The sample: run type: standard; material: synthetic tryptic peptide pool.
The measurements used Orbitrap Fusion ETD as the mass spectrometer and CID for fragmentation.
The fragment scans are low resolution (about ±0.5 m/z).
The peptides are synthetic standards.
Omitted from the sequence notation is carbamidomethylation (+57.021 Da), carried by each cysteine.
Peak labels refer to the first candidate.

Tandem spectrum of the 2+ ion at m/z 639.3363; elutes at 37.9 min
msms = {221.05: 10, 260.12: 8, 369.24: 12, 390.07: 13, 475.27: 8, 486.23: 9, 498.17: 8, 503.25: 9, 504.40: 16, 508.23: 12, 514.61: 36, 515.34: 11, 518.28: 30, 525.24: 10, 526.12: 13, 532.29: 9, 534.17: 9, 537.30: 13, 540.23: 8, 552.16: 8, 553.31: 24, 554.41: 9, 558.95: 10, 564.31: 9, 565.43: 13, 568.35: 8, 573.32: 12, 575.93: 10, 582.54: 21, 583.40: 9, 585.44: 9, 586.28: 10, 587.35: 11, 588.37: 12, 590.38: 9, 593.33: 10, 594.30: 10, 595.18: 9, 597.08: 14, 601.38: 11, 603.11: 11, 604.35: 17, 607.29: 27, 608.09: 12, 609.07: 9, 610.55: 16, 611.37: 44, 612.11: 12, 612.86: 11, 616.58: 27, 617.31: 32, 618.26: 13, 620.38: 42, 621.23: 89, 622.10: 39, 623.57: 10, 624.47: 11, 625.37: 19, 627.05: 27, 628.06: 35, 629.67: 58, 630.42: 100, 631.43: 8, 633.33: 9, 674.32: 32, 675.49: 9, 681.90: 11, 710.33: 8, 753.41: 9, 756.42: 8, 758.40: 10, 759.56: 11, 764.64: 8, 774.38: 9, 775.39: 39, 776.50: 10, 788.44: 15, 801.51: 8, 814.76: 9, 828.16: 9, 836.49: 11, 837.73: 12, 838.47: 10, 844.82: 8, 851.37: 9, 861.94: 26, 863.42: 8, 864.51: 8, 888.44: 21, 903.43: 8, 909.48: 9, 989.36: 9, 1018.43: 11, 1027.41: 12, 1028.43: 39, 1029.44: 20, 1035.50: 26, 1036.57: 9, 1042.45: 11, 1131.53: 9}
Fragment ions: 260.12: y2 | 617.31: y5 | 674.32: y6 | 775.39: y7 | 888.44: y8 | 1035.50: y9 | 518.28: y9²⁺ | 390.07: b3 | 503.25: b4 | 604.35: b5 | 774.38: b7 | 903.43: b8 | 1018.43: b9 | 1131.53: b10 | 758.40: y7-NH3 | 586.28: b5-H2O | 475.27: a4 | 486.23: y4-H2O or b4-NH3 | 630.42: precursor-H2O²⁺ | 618.26: y5 iso1 | 675.49: y6 iso1 | 776.50: y7 iso1 | 1036.57: y9 iso1
What it could be:
1. IEM(ox)ITGLEDLK, 99%
Mods: oxidation on M3 | Elemental formula: C55H96N12O20S | Monoisotopic mass: 1276.6585 Da | Explained intensity: 27% | Bond coverage: 9 of 10 | Neutral mass: 1276.658 Da